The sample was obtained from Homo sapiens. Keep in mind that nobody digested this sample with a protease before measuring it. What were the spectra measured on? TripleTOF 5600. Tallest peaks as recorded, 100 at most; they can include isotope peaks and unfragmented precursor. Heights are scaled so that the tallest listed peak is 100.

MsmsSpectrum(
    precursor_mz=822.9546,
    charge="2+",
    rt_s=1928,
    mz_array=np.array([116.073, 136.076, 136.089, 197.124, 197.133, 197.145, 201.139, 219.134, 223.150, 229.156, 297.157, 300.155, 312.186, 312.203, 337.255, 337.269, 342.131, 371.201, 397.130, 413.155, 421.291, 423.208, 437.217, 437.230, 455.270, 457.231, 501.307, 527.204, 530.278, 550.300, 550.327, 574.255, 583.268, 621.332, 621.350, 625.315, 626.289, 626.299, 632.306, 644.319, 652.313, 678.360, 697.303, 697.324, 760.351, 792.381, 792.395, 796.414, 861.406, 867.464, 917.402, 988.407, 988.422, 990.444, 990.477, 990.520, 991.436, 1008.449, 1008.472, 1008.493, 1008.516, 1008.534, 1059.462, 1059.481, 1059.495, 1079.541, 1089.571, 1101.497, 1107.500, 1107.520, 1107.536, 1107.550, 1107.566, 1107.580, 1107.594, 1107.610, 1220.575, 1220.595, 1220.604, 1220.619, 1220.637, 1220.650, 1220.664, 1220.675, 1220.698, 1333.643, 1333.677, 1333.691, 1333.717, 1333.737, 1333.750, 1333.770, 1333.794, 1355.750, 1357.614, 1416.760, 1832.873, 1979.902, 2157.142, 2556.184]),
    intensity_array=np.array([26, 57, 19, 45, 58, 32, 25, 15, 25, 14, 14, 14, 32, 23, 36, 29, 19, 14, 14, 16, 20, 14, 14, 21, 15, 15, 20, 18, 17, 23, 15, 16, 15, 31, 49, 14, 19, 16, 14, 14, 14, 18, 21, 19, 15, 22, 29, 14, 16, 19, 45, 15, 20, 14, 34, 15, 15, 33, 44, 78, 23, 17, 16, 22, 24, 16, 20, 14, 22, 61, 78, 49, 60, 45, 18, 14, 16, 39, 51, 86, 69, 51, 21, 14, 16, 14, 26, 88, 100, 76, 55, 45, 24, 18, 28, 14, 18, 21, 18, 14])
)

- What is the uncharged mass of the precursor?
  Result 1643.895 Da; calc: (m/z − 1.00728) × 2.

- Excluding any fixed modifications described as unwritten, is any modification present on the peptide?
  No, none.

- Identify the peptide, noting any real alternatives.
  1. HIADLAGNSEVILPVP - 0.99

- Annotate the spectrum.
  a2 223.150 | y3 312.186 | b4 437.217 | b5 550.300 | b6 621.332 | b7 678.360 | b8 792.395 | b9-H2O 861.406 | b10-H2O 990.477 | b10-NH3 991.436 | b10 1008.472 | a11 1079.541 | b11 1107.536 | b12 1220.619 | b13 1333.717

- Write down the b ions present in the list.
  b4, b5, b6, b7, b8, b10, b11, b12 and b13.

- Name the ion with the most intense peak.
  m/z 1333.717: b13, the first 13 residues (HIADLAGNSEVIL), charge 1+.

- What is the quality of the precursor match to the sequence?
  Calculated m/z: 822.9514; error: +3.9 ppm.

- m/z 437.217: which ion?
  m/z 437.217 is assigned as b4, that is, the first 4 residues (HIAD), charge 1+.